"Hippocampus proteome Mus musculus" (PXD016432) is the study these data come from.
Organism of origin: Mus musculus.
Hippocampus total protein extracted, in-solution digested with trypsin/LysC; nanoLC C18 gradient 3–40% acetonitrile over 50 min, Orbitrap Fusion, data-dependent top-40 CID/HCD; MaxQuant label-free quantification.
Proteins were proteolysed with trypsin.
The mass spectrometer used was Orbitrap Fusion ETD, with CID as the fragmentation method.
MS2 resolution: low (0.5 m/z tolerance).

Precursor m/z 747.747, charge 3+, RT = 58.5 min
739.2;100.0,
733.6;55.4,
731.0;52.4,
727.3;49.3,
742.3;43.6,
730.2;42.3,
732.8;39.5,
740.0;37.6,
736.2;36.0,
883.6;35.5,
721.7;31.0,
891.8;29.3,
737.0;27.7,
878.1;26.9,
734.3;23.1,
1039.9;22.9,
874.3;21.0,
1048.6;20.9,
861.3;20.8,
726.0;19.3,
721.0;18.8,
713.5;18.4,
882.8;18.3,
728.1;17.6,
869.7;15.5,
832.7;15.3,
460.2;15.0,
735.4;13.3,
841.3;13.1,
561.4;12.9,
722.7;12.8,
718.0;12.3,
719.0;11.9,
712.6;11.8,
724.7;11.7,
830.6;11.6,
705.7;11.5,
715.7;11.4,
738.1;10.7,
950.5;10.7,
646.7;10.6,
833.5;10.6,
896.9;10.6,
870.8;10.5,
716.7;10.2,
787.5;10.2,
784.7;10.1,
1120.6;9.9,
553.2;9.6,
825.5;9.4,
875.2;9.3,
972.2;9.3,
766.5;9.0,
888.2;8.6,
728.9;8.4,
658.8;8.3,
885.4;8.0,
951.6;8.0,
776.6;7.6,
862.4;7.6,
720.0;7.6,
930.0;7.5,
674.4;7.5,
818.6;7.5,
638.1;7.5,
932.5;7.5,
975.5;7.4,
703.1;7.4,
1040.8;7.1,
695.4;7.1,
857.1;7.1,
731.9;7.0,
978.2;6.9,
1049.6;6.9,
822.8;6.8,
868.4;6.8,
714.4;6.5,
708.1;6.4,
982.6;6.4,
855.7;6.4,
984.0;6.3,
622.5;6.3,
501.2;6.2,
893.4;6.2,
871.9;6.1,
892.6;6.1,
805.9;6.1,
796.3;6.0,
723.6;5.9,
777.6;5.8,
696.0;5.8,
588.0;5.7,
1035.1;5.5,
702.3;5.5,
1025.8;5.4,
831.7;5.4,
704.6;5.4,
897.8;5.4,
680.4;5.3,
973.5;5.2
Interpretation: (carb)-RREPLPSLEAVYLITPSEK
Confidence: 65%
Annotated peaks:
m/z 891.8: b15²⁺
m/z 460.2: y4
m/z 841.3: b14²⁺
m/z 561.4: y5 or b9²⁺
m/z 830.6: y15²⁺
m/z 950.5: y8
m/z 787.5: y7
m/z 784.7: b13²⁺
m/z 1120.6: y10
m/z 951.6: y8 13C
m/z 674.4: y6
m/z 932.5: y8-H2O
m/z 695.4: b5